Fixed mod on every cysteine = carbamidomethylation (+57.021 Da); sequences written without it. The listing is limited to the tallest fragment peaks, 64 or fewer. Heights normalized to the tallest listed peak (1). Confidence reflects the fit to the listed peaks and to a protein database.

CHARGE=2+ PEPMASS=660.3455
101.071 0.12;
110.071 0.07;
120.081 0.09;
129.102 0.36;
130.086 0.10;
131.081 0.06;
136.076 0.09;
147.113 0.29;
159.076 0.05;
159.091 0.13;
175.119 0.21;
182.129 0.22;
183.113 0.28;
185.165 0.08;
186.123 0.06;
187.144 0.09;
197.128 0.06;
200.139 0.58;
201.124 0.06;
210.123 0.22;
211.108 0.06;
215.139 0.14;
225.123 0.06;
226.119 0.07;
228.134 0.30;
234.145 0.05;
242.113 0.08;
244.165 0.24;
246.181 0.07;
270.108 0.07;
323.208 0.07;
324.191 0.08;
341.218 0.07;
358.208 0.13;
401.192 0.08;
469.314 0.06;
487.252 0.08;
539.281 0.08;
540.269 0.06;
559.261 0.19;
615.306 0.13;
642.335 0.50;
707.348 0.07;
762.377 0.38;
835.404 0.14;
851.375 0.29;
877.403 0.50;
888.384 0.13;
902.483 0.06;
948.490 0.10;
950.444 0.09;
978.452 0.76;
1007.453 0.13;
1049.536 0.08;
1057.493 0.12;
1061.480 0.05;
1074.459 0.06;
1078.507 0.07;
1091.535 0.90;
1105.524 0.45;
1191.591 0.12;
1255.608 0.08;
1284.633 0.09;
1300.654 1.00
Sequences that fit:
  KLQVPDEEFSK (fairly confident, 90%)
Precursor error: -0.3 ppm | Explained intensity: 15% | Bonds covered: 6 of 10 | Measured neutral mass: 1318.676 Da | Stretches of unproven order: P5-F9
Matched peaks:
101.071  imm Q
120.081  imm F
129.102  y1-H2O+
130.086  y1-NH3+
147.113  y1+
234.145  y2+
469.314  b4+
851.375  y7+
950.444  y8+
1061.480  y9-NH3+
1078.507  y9+
1191.591  y10+

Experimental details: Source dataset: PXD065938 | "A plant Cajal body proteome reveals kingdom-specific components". The sample comes from Nicotiana benthamiana. Experimental condition: material: leaf nuclear fractions and isolated Cajal bodies; extract: fluorescence-activated sorted nuclei and particles, crosslink reversed; method: label-free, Orbitrap Exploris 480, top20 HCD; pooled peak list. Protease used: trypsin. Fragment m/z values are singly charged equivalents where a charge could be assigned, and as recorded otherwise.